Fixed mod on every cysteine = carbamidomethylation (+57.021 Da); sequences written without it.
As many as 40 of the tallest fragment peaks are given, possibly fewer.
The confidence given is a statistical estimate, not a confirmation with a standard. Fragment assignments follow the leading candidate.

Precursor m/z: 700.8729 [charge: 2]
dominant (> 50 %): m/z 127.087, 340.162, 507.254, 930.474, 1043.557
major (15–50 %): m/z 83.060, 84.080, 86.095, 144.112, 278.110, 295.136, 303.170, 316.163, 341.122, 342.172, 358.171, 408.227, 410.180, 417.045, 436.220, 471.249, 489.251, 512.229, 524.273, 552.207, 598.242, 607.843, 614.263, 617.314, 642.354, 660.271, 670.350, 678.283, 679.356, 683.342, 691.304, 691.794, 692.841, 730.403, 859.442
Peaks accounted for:
ion	m/z
b3-18	340.16
y7	930.47
y8	1043.56
y5	730.40
y4	617.31
y6	859.44
b3	358.17
y9(2+)	607.84
b4	471.25
b5-18	524.27
y3	489.25
imm L/I	86.10
Shortlist: {"EGK(carb)LAELQWQR": "probable"}
Modified residues: carbamylation on K3
Theoretical neutral mass: 1399.7208 Da
Bond coverage: 7 of 10
From protein: Large ribosomal subunit protein eL15 (rpl15A, I3R1Z8)
Position in protein: 18-28
Taxon: Haloferax mediterranei
Precursor neutral mass: 1399.731 Da
Order taken from the database: E1-G2, W9-R11

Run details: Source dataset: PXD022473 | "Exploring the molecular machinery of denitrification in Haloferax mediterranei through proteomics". The sample was taken from Haloferax mediterranei ATCC 33500. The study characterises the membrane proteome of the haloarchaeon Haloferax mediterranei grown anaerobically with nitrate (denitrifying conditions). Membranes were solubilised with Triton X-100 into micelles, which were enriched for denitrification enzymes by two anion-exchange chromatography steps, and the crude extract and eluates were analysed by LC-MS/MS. Experimental condition: strain: R-4 (ATCC 33500); material: membrane fraction (detergent micelles); genotype: wild type; treatment: anaerobic with 50 mM nitrate (denitrifying); time: 6 days anaerobic incubation; medium: 20% salt water with 0.5% yeast extract; extract: Triton X-100 solubilised membrane proteins; method: reversed-phase peptide LC, positive ESI QTOF, Auto MS/MS. Proteins were subjected to digestion with trypsin. Fragmentation method: CID.